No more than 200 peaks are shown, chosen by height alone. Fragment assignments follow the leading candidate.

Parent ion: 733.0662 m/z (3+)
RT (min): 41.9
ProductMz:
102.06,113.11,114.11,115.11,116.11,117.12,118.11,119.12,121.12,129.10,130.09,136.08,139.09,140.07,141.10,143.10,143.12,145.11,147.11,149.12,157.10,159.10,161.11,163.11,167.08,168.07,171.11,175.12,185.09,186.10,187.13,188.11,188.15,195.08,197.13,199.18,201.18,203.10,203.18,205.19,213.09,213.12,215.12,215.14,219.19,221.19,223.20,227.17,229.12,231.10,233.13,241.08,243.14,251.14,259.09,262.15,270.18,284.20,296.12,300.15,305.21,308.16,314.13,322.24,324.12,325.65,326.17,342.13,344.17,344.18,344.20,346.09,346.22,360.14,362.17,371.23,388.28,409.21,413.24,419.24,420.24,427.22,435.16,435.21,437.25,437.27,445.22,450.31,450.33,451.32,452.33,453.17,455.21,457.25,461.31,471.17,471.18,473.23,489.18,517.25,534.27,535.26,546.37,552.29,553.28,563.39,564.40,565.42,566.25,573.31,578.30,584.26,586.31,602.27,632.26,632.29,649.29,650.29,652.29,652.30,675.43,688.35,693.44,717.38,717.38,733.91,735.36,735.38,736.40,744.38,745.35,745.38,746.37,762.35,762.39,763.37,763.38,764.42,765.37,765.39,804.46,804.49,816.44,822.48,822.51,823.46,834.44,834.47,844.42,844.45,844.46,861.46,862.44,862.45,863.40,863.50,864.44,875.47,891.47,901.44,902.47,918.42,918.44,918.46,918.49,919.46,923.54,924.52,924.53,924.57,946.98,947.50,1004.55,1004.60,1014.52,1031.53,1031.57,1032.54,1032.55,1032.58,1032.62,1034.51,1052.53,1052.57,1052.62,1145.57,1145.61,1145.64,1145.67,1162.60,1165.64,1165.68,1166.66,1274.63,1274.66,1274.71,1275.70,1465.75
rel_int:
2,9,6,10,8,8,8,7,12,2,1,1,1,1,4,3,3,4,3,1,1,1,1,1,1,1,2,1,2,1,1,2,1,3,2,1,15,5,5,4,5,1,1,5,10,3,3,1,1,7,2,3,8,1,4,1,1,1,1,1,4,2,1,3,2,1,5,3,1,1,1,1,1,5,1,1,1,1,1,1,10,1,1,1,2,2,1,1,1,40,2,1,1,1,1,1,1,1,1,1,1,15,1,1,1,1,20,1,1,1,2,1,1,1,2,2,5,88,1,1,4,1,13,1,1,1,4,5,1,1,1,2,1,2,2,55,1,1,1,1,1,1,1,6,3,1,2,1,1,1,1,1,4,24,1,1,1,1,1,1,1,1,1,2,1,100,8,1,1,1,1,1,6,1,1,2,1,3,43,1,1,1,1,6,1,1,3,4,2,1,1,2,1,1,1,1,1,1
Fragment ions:
y1: 451.32
y2: 564.40
y3: 693.44
y4: 822.48
y5: 923.54
y6: 1052.57
y7: 1165.68
b1: 420.24
b2: 535.26
b3: 650.29
b4: 763.38
b5: 862.45
b6: 919.46
b7: 1032.55
b8: 1145.64
b9: 1274.66
y3-H2O: 675.43
y4-H2O: 804.46
y12-NH3 2+: 823.46
b2-H2O: 517.25
b3-H2O: 632.29
b4-H2O: 745.38
b5-H2O: 844.42
b6-H2O: 901.44
b7-H2O: 1014.52
a4: 735.38
a6: 891.47
a7: 1004.55
int VG-CO: 129.10
int VG: 157.10
int ET-CO: 203.10
int IL: 227.17
int DI: 229.12
int ET: 231.10
int EE-H2O: 241.08
int EE: 259.09
int IVG: 270.18
int GIL: 284.20
int LET-H2O: 326.17
int LET: 344.18
int ETE: 360.14
int GILE: 413.24
int ETEE: 489.18
immonium E: 102.06
cleaved tag: 305.21
tag reporter: 113.11
tag reporter: 114.11
tag reporter: 115.11
tag reporter: 116.11
tag reporter: 117.12
tag reporter: 118.11
tag reporter: 119.12
tag reporter: 121.12
y5 isotope: 924.53
Likeliest peptide: (+304.21)-DDDIVGILETEEIK(+304.21)
Posterior probability: 0.99
Alternatives: nothing close
Molecular formula: C82[13C]14H161N21[15N]2O34; Mass error: -10.0 ppm; Share of listed intensity explained: 65%; Bonds covered: 13 of 13; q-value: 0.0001; Measured neutral mass: 2196.177 Da; Order not shown by the fragments: none

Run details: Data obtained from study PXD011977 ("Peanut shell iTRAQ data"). The material is from Arachis hypogaea. Conditions of this sample: run type: fraction series; material: shell; extract: high-pH reversed-phase peptide fraction; itraq channels: mixed treatment conditions. The enzyme used for digestion was trypsin. These spectra were measured on TripleTOF 5600.